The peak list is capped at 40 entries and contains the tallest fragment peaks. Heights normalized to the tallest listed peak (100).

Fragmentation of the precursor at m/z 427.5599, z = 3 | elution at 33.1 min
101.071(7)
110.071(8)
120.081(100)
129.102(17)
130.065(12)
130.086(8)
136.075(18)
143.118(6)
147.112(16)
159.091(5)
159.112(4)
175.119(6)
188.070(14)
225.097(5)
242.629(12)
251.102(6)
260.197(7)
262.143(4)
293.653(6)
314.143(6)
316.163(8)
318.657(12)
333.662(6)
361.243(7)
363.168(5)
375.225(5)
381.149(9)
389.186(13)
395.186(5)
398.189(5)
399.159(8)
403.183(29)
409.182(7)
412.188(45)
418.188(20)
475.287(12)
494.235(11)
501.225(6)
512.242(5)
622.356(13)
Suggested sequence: SSHSIFFNTLK (confidence 0.99)
Theoretical neutral mass: 1279.6561 Da | Share of listed intensity explained: 46% | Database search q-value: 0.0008 | Precursor neutral mass: 1279.658 Da | Stretches of unproven order: S1-S4
Peak labels:
* 110.071 = immonium H
* 120.081 = immonium F
* 129.102 = y(1)-H2O
* 130.086 = y(1)-NH3
* 147.112 = y(1)
* 225.097 = int. SH
* 260.197 = y(2)
* 361.243 = y(3)
* 363.168 = int. FNT
* 381.149 = b(4)-H2O
* 399.159 = b(4)
* 475.287 = y(4)
* 494.235 = b(5)-H2O
* 512.242 = b(5)
* 622.356 = y(5)

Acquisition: The sample is from Arabidopsis thaliana. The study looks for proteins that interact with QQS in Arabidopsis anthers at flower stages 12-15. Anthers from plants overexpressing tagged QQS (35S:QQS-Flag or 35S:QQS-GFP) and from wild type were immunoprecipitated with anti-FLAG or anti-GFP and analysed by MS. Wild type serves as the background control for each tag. The sample: material: anthers; time: flower stage 12-15; genotype: QQS overexpression (35S:QQS-GFP); extract: anti-GFP immunoprecipitation. Proteins were cut into peptides with trypsin. Acquisition: HCD on LTQ.